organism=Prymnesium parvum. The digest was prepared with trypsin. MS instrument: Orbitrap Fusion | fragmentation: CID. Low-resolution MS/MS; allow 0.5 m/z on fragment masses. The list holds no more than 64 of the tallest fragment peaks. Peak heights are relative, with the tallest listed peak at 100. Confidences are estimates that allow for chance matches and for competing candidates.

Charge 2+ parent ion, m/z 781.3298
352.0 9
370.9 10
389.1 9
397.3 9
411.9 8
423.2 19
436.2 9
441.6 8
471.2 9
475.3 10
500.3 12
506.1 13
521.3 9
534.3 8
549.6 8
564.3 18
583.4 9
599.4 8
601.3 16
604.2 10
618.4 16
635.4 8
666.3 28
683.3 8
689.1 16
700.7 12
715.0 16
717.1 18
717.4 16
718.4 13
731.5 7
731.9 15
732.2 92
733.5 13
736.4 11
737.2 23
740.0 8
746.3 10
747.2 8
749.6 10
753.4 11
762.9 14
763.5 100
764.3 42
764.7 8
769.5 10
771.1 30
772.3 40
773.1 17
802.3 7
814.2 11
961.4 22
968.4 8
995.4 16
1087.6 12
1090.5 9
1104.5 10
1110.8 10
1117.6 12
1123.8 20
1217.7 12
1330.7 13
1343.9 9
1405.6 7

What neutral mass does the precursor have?
The calculation (m/z − 1.00728) × 2 returns 1560.645 Da.

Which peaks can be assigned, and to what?
475.3 (y5), 604.2 (y6 +E), 733.5 (y7 +E), 961.4 (y11), 1090.5 (y12 +E), 1405.6 (y14 +WE), 601.3 (b4), 1087.6 (b10), 1330.7 (b13 +GGE)

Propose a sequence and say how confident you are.
RWEEGGGGEEGGEGR (confidence 99%)

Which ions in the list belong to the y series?
y5, y6, y7, y11, y12 and y14.

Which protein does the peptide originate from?
non-specific serine/threonine protein kinase (AB1Y20_005262, A0AB34J621), residues 206 to 220.